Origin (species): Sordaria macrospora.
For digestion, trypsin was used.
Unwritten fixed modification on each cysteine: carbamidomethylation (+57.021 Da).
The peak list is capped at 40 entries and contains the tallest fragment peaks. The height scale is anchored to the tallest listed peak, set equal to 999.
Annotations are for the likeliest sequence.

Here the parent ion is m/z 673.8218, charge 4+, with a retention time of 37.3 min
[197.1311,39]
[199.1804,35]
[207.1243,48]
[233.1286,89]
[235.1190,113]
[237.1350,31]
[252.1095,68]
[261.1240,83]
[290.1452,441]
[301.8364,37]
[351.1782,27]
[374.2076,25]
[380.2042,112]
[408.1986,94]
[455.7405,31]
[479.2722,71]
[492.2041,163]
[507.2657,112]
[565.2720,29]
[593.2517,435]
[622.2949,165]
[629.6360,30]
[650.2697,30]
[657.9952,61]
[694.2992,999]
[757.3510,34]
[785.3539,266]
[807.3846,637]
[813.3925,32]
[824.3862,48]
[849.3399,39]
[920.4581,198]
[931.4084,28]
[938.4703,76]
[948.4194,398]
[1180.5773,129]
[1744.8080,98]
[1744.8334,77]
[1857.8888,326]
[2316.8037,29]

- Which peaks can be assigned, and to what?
  290.15 y2, 492.20 y4, 593.25 y5, 694.30 y6, 807.38 y7, 920.46 y8, 1180.58 y10, 1744.83 y15, 408.20 b4, 507.27 b5, 622.29 b6, 785.35 b7, 948.42 b8, 380.20 a4, 479.27 a5, 207.12 internal PH-CO, 233.13 internal YP-CO, 235.12 internal PH, 237.14 internal HV, 252.11 internal NH, 261.12 internal YP, 351.18 internal VNH, 374.21 internal PYL, 565.27 internal PHSDK

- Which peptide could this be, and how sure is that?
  {"GVNHVDYYPHSDKPYLLTTSDDR": "firm"}

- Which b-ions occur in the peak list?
  b4, b5, b6, b7 and b8.